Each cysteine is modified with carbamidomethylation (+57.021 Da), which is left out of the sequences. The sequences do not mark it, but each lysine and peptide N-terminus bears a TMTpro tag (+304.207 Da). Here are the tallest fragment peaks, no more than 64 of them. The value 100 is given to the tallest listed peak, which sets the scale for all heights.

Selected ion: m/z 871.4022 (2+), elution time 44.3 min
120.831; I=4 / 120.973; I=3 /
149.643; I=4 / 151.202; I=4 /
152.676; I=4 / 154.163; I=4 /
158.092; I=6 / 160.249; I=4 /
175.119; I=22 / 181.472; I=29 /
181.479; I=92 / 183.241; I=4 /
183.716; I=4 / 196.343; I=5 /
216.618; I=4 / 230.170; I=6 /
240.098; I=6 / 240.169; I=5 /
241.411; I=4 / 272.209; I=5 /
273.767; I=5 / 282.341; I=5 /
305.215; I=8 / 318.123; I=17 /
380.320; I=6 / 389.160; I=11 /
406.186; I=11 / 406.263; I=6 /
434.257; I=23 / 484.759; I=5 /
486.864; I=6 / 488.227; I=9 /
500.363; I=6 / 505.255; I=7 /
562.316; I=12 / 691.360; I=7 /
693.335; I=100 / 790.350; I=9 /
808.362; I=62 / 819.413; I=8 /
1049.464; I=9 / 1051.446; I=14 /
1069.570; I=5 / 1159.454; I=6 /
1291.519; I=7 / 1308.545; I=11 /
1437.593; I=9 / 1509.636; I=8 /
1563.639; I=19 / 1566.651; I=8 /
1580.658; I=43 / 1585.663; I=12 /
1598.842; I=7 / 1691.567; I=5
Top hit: EQEQDDSTVACR (99%)
Modified residues: only the fixed ones | Calculated monoisotopic mass: 1740.7909 Da | Explained intensity: 51% | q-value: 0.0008 | Precursor neutral mass: 1740.790 Da | Residues whose order the peaks leave open: S7-T8, A10-C11
Assigned peaks: {"158.092": "y1-NH3", "175.119": "y1", "305.215": "whole tag", "318.123": "y2-NH3", "389.160": "y3-NH3", "406.186": "y3", "406.263": "a1", "434.257": "b1", "488.227": "y4-NH3", "505.255": "y4", "562.316": "b2", "691.360": "b3", "693.335": "y6", "790.350": "y7-H2O", "808.362": "y7", "819.413": "b4", "1049.464": "b6", "1051.446": "y9", "1291.519": "y11-NH3", "1308.545": "y11"}

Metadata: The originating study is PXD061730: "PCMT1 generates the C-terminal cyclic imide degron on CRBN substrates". The study's record names Homo sapiens and Mus musculus. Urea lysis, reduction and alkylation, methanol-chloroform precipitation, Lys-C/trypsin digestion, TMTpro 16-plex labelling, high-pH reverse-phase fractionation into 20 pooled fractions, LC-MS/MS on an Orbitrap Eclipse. Conditions of this sample: run type: fraction series; material: hippocampus; tmt channels: wild type and Crbn knockout mice (4 each); fraction: 7. Proteins were cut into peptides with trypsin. Fragmentation by HCD; spectra measured on Orbitrap Eclipse.